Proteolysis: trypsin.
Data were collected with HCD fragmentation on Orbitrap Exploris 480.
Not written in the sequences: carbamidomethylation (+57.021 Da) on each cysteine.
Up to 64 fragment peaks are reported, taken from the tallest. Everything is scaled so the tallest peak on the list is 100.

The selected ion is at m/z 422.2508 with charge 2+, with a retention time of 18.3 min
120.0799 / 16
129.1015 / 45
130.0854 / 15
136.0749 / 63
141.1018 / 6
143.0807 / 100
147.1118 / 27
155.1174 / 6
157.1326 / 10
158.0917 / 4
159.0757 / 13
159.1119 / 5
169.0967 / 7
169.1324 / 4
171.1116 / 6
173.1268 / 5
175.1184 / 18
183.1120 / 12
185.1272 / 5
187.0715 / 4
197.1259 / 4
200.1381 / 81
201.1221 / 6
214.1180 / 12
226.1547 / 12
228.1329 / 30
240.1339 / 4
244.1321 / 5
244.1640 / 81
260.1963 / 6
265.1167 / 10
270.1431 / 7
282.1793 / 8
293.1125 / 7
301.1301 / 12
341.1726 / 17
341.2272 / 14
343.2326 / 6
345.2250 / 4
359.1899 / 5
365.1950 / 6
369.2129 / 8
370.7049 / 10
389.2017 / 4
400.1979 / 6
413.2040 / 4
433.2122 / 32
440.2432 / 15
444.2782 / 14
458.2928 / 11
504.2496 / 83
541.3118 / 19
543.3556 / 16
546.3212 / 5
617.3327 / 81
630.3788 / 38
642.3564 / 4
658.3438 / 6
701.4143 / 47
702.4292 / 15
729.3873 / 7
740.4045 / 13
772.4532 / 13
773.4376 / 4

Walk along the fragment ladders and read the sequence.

The 2+ precursor ion, m/z 422.2508, has neutral mass 842.487 Da.

From a start of water plus a proton (19.018), the y ions read from the C-terminal end:
y1 147.1118: +128.0940 = K
y2 244.1640: +97.0522 = P
y3 343.2326: +99.0686 = V
y4 444.2782: +101.0456 = T
y6 630.3788: +186.1006 = a gap (could be S + V, in either order)
y7 701.4143: +71.0355 = A
y8 772.4532: +71.0389 = A
From: last y ion; to: whole peptide (MH+); difference: 71.04 = A

b series, read from the N-terminus, beginning at a proton (1.007):
b2 143.0807: +142.0734 = maybe A + A
b3 214.1180: +71.0373 = A

What the steps support is AAA<186.1006>TVPK; they leave the rest open.

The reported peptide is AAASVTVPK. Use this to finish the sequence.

The gap of 186.1006 is SV, calculated 186.100.
The whole peptide comes to 842.486 Da, against 842.487 measured.

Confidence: confident
Peak assignments:
143.0807 → b_2
244.1640 → y_2
701.4143 → y_7
129.1015 → y_1-H2O
630.3788 → y_6
147.1118 → y_1
130.0854 → y_1-NH3
444.2782 → y_4
772.4532 → y_8
226.1547 → y_2-H2O
214.1180 → b_3
343.2326 → y_3
359.1899 → internal ASVT